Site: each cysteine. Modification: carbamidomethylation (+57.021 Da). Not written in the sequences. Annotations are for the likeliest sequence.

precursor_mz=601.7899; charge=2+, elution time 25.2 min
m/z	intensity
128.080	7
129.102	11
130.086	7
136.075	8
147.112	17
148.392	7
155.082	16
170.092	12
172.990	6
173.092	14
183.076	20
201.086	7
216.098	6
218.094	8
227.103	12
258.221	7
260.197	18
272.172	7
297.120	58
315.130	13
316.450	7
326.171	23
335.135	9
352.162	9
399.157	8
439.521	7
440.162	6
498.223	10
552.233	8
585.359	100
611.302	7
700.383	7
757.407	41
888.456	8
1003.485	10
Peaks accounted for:
129.10 y1-H2O
130.09 y1-NH3
147.11 y1
173.09 a2
183.08 b2-H2O
201.09 b2
227.10 PE internal
260.20 y2
297.12 b3-H2O
315.13 b3
326.17 PEV internal
585.36 y5
700.38 y6
757.41 y7
888.46 y8
Plausible peptides:
  EANMGDPEVLK, 0.99
Modifications: none | Molecular formula: C50H83N13O19S | Mass error: +0.3 ppm | Explained intensity: 69% | Neutral mass: 1201.565 Da | Specificity: one end was not made by the enzyme

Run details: Peptides were generated by digestion with trypsin. Fragmentation was carried out by HCD, with Q Exactive HF as the instrument.